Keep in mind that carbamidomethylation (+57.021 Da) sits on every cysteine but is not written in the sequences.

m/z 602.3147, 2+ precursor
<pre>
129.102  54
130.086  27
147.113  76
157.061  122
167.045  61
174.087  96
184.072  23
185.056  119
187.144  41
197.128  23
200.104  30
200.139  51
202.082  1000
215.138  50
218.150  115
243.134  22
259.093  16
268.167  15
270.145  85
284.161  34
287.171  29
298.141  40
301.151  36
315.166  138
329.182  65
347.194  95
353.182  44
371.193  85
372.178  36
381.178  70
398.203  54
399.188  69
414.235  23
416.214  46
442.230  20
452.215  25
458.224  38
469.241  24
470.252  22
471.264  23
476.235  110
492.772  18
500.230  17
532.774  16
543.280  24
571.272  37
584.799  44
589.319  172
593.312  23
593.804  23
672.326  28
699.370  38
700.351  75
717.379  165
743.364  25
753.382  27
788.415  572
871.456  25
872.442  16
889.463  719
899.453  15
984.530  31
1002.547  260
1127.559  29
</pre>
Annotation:
129.10 → y1-18
130.09 → y1-17
147.11 → y1
174.09 → a2
184.07 → b2-18
185.06 → b2-17
187.14 → int. LT-28
197.13 → int. LT-18
200.10 → int. AQ
200.14 → y2-18
202.08 → b2
215.14 → int. LT
218.15 → y2
243.13 → int. LE
259.09 → int. EE
287.17 → a3
298.14 → b3-17
301.15 → int. TAQ
315.17 → b3
329.18 → y3-18
347.19 → y3
353.18 → int. QLE-18
371.19 → int. QLE
372.18 → int. LEE
398.20 → b4-18
399.19 → b4-17
414.24 → int. LTAQ
416.21 → b4
442.23 → int. AQLE
458.22 → y4-18
469.24 → b5-18
476.24 → y4
492.77 → y9-18(2+)
589.32 → y5
593.31 → p-18(2+)
593.80 → p-17(2+)
699.37 → y6-18
700.35 → y6-17
717.38 → y6
788.42 → y7
871.46 → y8-18
872.44 → y8-17
889.46 → y8
984.53 → y9-18
1002.55 → y9
Peptide: SNLTAQLEEAK
Probability: 99%
PTMs: none | Calculated mass: 1202.6143 Da | Backbone bonds with an ion: 9 of 10 | Protein: Myosin heavy chain (RvY_17692, A0A1D1W301) | Position in protein: 1313-1323 | Taxon: Ramazzottius varieornatus | Observed mass: 1202.615 Da | Stretches of unproven order: S1-N2

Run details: Species in the dataset: Ramazzottius varieornatus and Hypsibius exemplaris. Storage cells from 100 starved adults per replicate isolated in HBSS, filtered (35 µm), processed with iST kit (lysis, trypsin digestion); nanoLC C18 120 min gradient, Orbitrap Exploris 480 with FAIMS (CV -45/-60), DDA HCD. Recorded for this sample: material: storage cells; treatment: starved 48 h. The enzyme used for digestion was trypsin. Peptides were fragmented with HCD and the spectra were recorded on Orbitrap Exploris 480.